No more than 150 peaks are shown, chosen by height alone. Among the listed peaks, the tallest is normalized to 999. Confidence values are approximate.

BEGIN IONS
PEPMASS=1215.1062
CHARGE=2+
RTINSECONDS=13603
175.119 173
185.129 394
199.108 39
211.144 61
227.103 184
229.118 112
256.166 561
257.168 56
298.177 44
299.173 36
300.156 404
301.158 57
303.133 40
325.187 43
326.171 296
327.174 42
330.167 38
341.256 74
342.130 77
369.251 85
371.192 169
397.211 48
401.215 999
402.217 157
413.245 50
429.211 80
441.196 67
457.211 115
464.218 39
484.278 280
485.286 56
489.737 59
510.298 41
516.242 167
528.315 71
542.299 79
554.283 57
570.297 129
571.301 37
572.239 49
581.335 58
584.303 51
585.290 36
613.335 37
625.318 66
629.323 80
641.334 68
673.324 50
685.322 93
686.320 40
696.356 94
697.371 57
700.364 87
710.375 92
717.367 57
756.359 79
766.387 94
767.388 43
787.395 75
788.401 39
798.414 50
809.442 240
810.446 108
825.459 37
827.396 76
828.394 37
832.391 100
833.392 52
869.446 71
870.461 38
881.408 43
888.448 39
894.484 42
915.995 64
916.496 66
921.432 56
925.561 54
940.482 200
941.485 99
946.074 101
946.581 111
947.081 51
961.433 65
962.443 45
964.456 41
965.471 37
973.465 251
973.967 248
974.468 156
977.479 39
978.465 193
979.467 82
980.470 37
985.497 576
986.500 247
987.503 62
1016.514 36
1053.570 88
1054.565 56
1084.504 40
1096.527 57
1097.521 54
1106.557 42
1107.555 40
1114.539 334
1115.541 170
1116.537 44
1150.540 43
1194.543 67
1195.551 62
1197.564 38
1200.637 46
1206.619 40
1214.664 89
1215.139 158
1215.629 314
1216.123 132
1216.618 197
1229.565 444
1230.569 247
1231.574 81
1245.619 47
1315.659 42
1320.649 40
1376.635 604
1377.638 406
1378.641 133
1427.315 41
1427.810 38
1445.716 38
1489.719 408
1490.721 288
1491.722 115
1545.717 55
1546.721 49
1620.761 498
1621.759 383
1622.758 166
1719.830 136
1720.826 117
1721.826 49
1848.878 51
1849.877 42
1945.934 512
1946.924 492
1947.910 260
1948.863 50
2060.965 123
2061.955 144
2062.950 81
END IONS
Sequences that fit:
* ALALDPEVMLFDEPTSALDPER (99%)
Molecular formula: C107H169N25O37S
Theoretical neutral mass: 2428.1832 Da
Mass error: +6.0 ppm
Matched intensity: 72%
Bonds covered: 19 of 21
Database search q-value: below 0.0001
Explained peaks:
175.119 y1
185.129 b2
199.108 internal PT
227.103 internal PE
229.118 internal LD
256.166 b3
257.168 b3 isotope
300.156 internal ALD
301.158 internal ALD isotope
326.171 internal LDP
327.174 internal LDP isotope
341.256 a4
342.130 internal DPE
369.251 b4
397.211 internal ALDP
401.215 y3
402.217 y3 isotope
441.196 internal DPEV
457.211 internal PEVM
484.278 b5
516.242 y4
570.297 internal PEVML
571.301 internal PEVML isotope
581.335 b6
585.290 internal PTSALD
629.323 y5
700.364 y6
710.375 b7
717.367 internal PEVMLF
787.395 y7
788.401 y7 isotope
809.442 b8
810.446 b8 isotope
888.448 y8
940.482 b9
941.485 b9 isotope
964.456 y17-H2O^2+
973.465 y17^2+
973.967 y17^2+ isotope
974.468 y17^2+ 2nd isotope
985.497 y9
986.500 y9 isotope
987.503 y9 2nd isotope
1053.570 b10
1054.565 b10 isotope
1096.527 y10-H2O
1114.539 y10
1115.541 y10 isotope
1116.537 y10 2nd isotope
1200.637 b11
1229.565 y11
1230.569 y11 isotope
1231.574 y11 2nd isotope
1315.659 b12
1376.635 y12
1377.638 y12 isotope
1378.641 y12 2nd isotope
1489.719 y13
1490.721 y13 isotope
1491.722 y13 2nd isotope
1620.761 y14
1621.759 y14 isotope
1622.758 y14 2nd isotope
1719.830 y15
1720.826 y15 isotope
1721.826 y15 2nd isotope
1848.878 y16
1849.877 y16 isotope
1945.934 y17
1946.924 y17 isotope
2060.965 y18
2061.955 y18 isotope
2062.950 y18 2nd isotope

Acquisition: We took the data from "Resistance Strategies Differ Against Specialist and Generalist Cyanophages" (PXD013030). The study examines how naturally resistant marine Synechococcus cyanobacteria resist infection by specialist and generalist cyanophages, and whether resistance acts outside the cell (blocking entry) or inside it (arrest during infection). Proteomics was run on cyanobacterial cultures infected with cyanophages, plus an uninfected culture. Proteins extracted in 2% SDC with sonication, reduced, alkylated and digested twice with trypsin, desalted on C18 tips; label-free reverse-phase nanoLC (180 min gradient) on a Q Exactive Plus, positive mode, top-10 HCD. The sample: organism: Synechococcus; treatment: cyanophage infection. Digestion: trypsin. Which fragmentation method? HCD.